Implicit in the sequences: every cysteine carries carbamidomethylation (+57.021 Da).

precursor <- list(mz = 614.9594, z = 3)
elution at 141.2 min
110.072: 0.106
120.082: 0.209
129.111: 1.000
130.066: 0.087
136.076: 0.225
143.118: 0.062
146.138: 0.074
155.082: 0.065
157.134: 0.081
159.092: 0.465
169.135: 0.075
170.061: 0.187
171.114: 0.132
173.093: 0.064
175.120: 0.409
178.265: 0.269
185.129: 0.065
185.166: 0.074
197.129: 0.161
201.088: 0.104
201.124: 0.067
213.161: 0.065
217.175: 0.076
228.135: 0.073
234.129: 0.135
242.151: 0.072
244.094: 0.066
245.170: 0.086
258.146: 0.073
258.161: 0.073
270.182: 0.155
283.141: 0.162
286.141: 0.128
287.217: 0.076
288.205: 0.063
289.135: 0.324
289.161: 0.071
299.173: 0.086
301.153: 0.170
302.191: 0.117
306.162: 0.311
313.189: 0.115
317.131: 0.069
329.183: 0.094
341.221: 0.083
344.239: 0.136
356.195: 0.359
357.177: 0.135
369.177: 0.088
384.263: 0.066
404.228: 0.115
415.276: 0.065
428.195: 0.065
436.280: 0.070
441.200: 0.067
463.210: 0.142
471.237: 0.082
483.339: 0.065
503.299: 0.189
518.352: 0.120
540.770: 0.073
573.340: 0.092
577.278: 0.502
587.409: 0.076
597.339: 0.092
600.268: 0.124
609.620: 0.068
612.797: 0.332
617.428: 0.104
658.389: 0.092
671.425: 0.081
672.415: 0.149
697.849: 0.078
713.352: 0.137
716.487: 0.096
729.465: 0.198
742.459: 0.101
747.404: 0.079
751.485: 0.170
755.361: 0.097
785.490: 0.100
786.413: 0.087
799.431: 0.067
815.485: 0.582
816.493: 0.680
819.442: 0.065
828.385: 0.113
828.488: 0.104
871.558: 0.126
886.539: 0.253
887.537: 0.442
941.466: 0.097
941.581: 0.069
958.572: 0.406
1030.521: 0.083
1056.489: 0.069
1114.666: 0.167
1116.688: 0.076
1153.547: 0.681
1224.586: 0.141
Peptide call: WFDGIAPDLDLHCQR
Reliability: very high
Modified residues: only the fixed ones
Theoretical neutral mass: 1841.8519 Da
Matched intensity: 29%
Cleavages seen: 11 of 14
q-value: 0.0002
Observed mass: 1841.856 Da
Residues the ladder does not order: W1-F2, G4-I5, C13-Q14
Assignments: 1153.547 [y9+], 577.278 [y9++], 159.092 [W immonium], 175.120 [y1+], 612.797 [y10++], 306.162 [a2+], 120.082 [F immonium], 463.210 [y3+], 1224.586 [y10+], 713.352 [y5+], 357.177 [y5++], 286.141 [internal DGI], 600.268 [y4+], 828.385 [y6+], 110.072 [H immonium], 941.466 [y7+], 755.361 [y13++], 471.237 [y7++], 697.849 [y12++], 242.151 [internal GIA], 1056.489 [y8+], 441.200 [internal PDLD]

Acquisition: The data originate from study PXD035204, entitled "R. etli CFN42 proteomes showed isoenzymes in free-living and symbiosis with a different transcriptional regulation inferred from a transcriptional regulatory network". Origin (species): Rhizobium etli CFN 42. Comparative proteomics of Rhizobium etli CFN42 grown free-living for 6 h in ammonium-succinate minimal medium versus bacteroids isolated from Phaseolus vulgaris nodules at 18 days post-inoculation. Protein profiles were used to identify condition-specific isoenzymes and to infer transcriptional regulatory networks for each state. Sample details: strain: CFN42; material: bacteroids from root nodules; setting: symbiosis with Phaseolus vulgaris; time: 18 days post-inoculation. The protease used was trypsin. These are HCD spectra acquired on LTQ.